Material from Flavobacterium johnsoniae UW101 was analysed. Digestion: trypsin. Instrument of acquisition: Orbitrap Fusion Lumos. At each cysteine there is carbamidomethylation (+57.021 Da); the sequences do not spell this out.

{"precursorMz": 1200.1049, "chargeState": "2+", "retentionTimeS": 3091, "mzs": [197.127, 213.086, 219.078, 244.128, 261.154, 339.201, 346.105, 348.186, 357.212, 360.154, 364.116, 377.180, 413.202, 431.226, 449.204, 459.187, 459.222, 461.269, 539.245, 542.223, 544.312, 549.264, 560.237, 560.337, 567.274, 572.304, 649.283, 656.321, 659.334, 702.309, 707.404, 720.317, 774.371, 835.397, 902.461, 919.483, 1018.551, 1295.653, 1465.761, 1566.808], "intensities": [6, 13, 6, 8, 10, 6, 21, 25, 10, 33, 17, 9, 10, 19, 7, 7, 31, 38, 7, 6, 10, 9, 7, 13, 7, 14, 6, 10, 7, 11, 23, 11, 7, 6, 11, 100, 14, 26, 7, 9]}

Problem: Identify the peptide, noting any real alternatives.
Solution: M(ox)N(deam)TITAAITAVGGYVPDFVLSNK
Reliability: firm
Not ruled out: nothing close

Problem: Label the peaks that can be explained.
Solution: 197.127: internal VP, 213.086: internal PD, 244.128: y2-NH3, 261.154: y2, 346.105: b3-H2O, 348.186: y3, 357.212: internal ITAA, 360.154: internal PDF, 364.116: b3, 377.180: internal VGGY, 413.202: b4-CH4SO, 459.187: b4-H2O, 459.222: internal VPDF, 461.269: y4, 560.237: b5-H2O, 560.337: y5, 572.304: internal PDFVL, 649.283: b6, 656.321: b7-CH4SO, 659.334: internal PDFVLS, 702.309: b7-H2O, 707.404: y6, 720.317: b7, 902.461: y8-NH3, 919.483: y8, 1018.551: y9, 1295.653: y12, 1465.761: y14, 1566.808: y15

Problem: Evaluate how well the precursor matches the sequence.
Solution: The error is -5.7 ppm, given a calculated m/z of 1200.1118.

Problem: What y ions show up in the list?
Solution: y2, y3, y4, y5, y6, y8, y9, y12, y14 and y15.